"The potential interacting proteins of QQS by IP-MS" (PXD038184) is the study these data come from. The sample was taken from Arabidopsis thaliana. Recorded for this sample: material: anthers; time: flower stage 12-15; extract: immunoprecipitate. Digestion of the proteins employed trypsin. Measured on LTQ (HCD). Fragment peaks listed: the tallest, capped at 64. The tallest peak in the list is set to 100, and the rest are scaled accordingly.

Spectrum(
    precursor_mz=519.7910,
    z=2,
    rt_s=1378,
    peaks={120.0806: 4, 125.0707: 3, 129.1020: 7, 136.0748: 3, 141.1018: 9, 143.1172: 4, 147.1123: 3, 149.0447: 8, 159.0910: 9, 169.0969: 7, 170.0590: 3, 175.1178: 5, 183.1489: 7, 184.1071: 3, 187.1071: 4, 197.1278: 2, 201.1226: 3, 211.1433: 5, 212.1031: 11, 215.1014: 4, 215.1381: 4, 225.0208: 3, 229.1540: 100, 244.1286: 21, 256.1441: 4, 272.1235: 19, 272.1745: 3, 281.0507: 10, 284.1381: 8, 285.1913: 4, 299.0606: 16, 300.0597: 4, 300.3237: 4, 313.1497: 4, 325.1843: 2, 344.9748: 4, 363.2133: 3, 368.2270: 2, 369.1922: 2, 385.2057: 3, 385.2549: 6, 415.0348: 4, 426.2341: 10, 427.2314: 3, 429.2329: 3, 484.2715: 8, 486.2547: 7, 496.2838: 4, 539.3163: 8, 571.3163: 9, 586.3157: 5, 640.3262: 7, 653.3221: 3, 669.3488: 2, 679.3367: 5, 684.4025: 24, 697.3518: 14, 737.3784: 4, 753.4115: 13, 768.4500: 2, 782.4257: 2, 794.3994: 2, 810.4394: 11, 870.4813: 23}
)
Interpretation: APWLE(+57.02)PLR
Confidence in the match: 90%
Monoisotopic mass: 1037.5658 Da | Error: +1.6 ppm | Bonds covered: 6 of 7 | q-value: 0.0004 | Protein: Photosystem II CP43 reaction center protein (psbC, P56778)
Annotated peaks: y1+ = 175.1178 | y3+ = 385.2549 | y4+ = 571.3163 | y5+ = 684.4025 | y6+ = 870.4813 | y7++ = 484.2715 | b2+ = 169.0969 | y3-NH3+ = 368.2270 | y6-NH3++ = 427.2314 | a2+ = 141.1018 | W immonium = 159.0910